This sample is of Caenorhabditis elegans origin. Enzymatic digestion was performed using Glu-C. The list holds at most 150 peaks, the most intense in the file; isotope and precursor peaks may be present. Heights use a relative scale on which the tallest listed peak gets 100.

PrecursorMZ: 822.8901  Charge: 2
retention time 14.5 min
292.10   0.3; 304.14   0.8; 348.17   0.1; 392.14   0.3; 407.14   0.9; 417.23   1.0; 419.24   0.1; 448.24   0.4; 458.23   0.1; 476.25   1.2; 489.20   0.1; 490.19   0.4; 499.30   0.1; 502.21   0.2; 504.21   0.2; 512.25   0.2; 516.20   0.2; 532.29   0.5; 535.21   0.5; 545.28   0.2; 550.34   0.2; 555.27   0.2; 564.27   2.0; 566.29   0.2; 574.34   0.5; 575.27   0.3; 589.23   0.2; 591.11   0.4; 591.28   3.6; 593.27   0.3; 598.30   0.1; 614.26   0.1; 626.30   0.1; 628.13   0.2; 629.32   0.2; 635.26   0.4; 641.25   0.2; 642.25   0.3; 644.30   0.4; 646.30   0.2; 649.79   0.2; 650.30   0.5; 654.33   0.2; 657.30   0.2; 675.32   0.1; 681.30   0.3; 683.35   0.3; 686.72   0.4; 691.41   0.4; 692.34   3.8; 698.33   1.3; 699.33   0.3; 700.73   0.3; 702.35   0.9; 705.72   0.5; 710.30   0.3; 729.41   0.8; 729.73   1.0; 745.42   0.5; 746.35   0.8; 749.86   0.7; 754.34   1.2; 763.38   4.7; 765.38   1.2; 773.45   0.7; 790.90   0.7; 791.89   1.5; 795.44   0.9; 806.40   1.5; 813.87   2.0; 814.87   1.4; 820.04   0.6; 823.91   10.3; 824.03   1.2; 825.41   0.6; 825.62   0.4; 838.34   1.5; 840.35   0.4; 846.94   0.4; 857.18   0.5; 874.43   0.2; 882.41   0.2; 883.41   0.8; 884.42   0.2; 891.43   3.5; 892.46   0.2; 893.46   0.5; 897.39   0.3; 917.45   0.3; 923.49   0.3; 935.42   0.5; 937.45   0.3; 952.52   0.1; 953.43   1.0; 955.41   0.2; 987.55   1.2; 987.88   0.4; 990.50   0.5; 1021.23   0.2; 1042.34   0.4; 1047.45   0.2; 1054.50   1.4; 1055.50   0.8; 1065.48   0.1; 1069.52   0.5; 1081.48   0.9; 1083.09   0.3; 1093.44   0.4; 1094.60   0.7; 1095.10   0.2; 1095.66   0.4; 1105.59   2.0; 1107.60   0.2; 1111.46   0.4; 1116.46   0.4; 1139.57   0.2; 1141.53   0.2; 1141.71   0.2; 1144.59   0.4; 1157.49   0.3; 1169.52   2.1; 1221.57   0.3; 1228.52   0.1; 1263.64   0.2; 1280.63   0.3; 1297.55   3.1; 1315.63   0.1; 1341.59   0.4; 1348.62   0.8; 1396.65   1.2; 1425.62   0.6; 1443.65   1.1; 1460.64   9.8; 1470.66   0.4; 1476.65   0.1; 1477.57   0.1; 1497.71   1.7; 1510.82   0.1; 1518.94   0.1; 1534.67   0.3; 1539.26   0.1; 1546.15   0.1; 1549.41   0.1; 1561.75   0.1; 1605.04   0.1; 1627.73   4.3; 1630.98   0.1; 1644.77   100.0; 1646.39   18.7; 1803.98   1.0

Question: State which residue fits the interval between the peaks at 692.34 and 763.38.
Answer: That is a gap of 71.04, so it matches alanine (A) (residue mass 71.04).

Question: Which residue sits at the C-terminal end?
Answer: E = glutamate.

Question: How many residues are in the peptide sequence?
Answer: The peptide has 13 residues.

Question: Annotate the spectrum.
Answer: 564.27 [y4], 692.34 [y5], 763.38 [y6], 891.43 [y7], 1054.50 [y8], 1169.52 [y9], 1460.64 [y11], 476.25 [b4], 591.28 [b5], 754.34 [b6], 882.41 [b7], 953.43 [b8], 1081.48 [b9], 1228.52 [b10], 1341.59 [b11], 1497.71 [b12], 675.32 [y5-NH3], 746.35 [y6-NH3], 990.50 [y8-CH4SO], 1396.65 [y11-CH4SO], 458.23 [b4-H2O], 935.42 [b8-H2O], 813.87 [precursor-H2O^2], 1644.77 [precursor], 1055.50 [y8 iso1]

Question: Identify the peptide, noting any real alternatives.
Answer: LAYQDYQAQM[Oxidation]LRE [very high]

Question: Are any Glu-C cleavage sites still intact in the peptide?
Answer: There are none.

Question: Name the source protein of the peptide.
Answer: RRM domain-containing protein (nono-1, B3GWA1), residues 343 to 355.